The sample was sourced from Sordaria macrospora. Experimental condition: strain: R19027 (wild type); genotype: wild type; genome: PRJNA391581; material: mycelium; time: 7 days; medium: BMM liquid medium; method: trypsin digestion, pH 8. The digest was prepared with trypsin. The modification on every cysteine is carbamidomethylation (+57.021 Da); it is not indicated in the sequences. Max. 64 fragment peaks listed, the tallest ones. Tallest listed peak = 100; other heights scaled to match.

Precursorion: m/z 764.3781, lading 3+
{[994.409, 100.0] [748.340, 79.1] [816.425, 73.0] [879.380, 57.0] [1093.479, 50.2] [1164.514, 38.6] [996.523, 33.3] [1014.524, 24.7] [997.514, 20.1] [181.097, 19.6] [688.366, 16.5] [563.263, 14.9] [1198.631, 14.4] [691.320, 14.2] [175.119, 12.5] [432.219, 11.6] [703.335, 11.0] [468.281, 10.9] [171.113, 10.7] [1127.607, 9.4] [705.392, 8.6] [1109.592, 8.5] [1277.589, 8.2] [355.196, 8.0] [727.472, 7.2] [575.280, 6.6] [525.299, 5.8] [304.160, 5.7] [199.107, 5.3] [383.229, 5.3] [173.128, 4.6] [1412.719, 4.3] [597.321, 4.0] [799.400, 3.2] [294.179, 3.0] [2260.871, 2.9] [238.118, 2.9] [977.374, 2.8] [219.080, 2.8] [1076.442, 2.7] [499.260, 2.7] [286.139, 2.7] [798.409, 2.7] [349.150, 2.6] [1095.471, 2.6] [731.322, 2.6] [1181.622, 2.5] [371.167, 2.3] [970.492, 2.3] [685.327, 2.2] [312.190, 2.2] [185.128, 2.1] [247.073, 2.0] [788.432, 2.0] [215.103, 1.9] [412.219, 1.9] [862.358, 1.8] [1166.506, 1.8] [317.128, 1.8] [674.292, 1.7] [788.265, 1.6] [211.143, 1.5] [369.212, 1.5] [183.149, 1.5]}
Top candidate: IPSAVGYQPTLAVDMGQMQER [near certain]
Theoretical neutral mass: 2290.1086 Da | Explained intensity: 91% | Bonds covered: 17 of 20 | Protein: ATP synthase subunit beta (SMACR_04164, A0A8S8ZKG8) | Species: Sordaria macrospora | Neutral mass: 2290.112 Da | Order not fixed by the main ion series: I1-P2, S3-A4, P9-T10
Peak identities: {"175.119": "y1", "304.160": "y2", "432.219": "y3", "563.263": "y4", "691.320": "y5", "748.340": "y6", "879.380": "y7", "994.409": "y8", "1093.479": "y9", "1164.514": "y10", "1277.589": "y11", "211.143": "b2", "369.212": "b4", "468.281": "b5", "525.299": "b6", "688.366": "b7", "816.425": "b8", "1014.524": "b10", "1127.607": "b11", "1198.631": "b12", "1412.719": "b14", "674.292": "y5-NH3", "731.322": "y6-NH3", "862.358": "y7-NH3", "977.374": "y8-NH3", "1076.442": "y9-NH3", "798.409": "b8-H2O", "799.400": "b8-NH3", "996.523": "b10-H2O", "1109.592": "b11-H2O", "1181.622": "b12-NH3", "183.149": "a2", "788.432": "a8", "171.113": "int. AV", "181.097": "int. PT-H2O", "185.128": "int. LA", "199.107": "int. PT", "215.103": "int. VD", "219.080": "int. DM-CO", "247.073": "int. DM", "286.139": "int. AVD", "294.179": "int. PTL-H2O", "312.190": "int. PTL", "317.128": "int. MGQ", "349.150": "int. GYQ", "355.196": "int. PSAV", "383.229": "int. PTLA", "412.219": "int. PSAVG", "575.280": "int. PSAVGY", "597.321": "int. PTLAVD"}